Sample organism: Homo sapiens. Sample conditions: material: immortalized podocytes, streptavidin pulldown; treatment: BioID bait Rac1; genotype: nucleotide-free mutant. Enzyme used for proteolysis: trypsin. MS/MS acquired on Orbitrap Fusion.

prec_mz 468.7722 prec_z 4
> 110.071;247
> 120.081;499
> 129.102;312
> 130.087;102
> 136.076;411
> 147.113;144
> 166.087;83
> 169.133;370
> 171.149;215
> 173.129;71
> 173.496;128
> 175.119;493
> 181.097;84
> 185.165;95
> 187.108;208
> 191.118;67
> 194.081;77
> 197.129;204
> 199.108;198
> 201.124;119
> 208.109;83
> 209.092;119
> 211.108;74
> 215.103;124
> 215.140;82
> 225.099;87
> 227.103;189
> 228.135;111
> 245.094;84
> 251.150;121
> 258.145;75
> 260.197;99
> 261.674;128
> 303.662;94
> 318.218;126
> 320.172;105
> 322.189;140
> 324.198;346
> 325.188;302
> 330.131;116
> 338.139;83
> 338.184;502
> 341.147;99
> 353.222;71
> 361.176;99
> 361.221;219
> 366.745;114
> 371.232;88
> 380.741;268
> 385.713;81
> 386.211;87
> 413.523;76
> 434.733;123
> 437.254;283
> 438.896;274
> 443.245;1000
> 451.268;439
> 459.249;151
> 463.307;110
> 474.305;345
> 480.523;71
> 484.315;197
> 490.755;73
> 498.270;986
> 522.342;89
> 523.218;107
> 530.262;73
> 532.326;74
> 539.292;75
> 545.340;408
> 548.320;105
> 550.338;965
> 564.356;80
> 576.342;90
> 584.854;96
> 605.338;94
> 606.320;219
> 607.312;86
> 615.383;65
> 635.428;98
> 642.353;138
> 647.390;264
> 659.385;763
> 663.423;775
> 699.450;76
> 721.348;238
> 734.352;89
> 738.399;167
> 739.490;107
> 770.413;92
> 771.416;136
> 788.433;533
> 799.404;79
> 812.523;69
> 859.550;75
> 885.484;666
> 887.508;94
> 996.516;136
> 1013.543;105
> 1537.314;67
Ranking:
1. ISHLVLPVQPENALK[Carboxymethyl]R 75%
Precursor neutral mass: 1871.060 Da
Interpreted peaks:
m/z 175.119: y1
m/z 361.221: y2
m/z 474.305: y3
m/z 545.340: y4
m/z 659.385: y5
m/z 788.433: y6
m/z 885.484: y7
m/z 443.245: y7^2+
m/z 1013.543: y8
m/z 605.338: y10^2+
m/z 201.124: b2
m/z 338.184: b3
m/z 451.268: b4
m/z 550.338: b5
m/z 663.423: b6
m/z 380.741: b7^2+
m/z 859.550: b8
m/z 642.353: y5-NH3
m/z 770.413: y6-H2O
m/z 385.713: y6-H2O^2+
m/z 434.733: y7-NH3^2+
m/z 996.516: y8-NH3
m/z 498.270: y8-H2O^2+
m/z 320.172: b3-H2O
m/z 532.326: b5-H2O
m/z 173.129: a2
m/z 522.342: a5
m/z 635.428: a6
m/z 169.133: internal PV-CO
m/z 197.129: internal PV
m/z 199.108: internal PE-CO
m/z 209.092: internal PE-H2O
m/z 225.099: internal SH
m/z 227.103: internal PE
m/z 228.135: internal VQ
m/z 251.150: internal HL
m/z 325.188: internal PVQ
m/z 341.147: internal PEN
m/z 371.232: internal ALK[Carboxymethyl]
m/z 437.254: internal SHLV
m/z 463.307: internal HLVL
m/z 110.071: imm H